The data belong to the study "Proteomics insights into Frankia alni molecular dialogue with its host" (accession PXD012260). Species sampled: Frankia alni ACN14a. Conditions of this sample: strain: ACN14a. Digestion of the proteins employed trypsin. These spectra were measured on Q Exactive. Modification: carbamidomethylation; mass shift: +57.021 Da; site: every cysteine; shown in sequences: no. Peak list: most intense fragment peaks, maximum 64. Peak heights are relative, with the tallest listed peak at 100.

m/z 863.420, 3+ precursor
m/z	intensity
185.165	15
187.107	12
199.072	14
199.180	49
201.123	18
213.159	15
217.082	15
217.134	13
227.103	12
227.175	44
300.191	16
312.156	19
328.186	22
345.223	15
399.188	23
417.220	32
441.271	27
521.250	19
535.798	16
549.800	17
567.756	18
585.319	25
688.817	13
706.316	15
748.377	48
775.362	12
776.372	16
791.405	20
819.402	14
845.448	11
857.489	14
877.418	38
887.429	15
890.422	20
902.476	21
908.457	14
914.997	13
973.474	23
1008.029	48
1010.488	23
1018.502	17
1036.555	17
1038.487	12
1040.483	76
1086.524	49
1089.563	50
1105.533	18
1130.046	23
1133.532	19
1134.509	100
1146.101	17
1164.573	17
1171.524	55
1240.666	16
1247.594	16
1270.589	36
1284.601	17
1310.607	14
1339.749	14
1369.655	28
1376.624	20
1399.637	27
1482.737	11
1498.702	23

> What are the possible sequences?
ESISPETAYQIVHDELMLDGNAR
Estimated probability: 0.90

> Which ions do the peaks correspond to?
b2-H2O = 199.072; b2 = 217.082; b3-H2O = 312.156; b4-H2O = 399.188; y4 = 417.220; y7 = 776.372; y15++ = 887.429; y17++ = 973.474; y9 = 1018.502; b19++ = 1086.524; y20++ = 1130.046; y10 = 1133.532; y11 = 1270.589; y12 = 1369.655; y13 = 1482.737
Apparently also in the isolation window: LIVDLMYEGGISQMR (2+, m/z 862.94): b2 = 227.175; b4 = 441.271; y4 = 521.250; y7 = 748.377; y8 = 877.418; y9 = 1040.483; y10 = 1171.524; y11 = 1284.601; y12 = 1399.637; y13 = 1498.702